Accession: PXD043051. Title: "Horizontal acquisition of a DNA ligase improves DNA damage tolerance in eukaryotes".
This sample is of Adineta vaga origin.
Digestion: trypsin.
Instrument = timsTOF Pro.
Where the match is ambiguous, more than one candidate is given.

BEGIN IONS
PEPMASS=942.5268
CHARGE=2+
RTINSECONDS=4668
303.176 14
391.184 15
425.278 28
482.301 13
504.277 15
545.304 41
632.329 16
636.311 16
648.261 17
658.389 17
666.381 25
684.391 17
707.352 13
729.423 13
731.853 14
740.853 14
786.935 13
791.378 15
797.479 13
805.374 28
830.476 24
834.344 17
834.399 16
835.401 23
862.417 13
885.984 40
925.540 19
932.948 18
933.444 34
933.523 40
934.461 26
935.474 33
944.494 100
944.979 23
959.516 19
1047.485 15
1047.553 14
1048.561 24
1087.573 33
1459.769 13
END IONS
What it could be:
- LPTIGTTLQETAILEAGR: 99%
Monoisotopic mass: 1883.0364 Da
Error: +1.4 ppm
Cleavages seen: 12 of 17
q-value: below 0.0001
Neutral mass: 1883.039 Da
Order taken from the database: P2-T3, L14-E15, A16-R18
Annotated peaks: 303.176 = y3; 545.304 = y5; 658.389 = y6; 729.423 = y7; 830.476 = y8; 959.516 = y9; 1087.573 = y10; 1459.769 = y14; 786.935 = y15++; 885.984 = y17++; 425.278 = b4; 482.301 = b5; 684.391 = b7; 797.479 = b8; 925.540 = b9; 666.381 = b7-H2O; 933.523 = prec-H2O++